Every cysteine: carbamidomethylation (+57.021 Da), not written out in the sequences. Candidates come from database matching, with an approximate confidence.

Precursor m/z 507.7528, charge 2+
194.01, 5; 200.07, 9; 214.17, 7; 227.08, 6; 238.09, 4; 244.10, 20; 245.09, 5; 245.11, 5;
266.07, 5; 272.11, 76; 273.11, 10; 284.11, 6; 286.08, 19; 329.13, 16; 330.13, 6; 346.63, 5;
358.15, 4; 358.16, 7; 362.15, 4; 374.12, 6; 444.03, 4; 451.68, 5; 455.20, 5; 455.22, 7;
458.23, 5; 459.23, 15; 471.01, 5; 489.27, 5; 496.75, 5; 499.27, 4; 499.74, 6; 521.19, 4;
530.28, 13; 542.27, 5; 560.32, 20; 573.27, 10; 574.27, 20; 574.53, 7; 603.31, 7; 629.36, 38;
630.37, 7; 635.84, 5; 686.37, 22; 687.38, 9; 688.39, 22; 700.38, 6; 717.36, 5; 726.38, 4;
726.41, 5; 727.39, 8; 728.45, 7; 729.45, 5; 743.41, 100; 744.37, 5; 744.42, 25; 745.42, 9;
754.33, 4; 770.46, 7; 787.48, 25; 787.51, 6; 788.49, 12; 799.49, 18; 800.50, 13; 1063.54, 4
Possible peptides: unknown

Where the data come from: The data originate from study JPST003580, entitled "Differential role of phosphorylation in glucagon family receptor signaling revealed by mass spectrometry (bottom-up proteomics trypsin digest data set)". Sample source (organism): Homo sapiens. Sample details: strain: FreeStyle 293-F; material: cells; treatment: vehicle (DMSO); time: 10 min. The protein sample was treated with trypsin for digestion. Fragment m/z values are accurate only to about 0.5.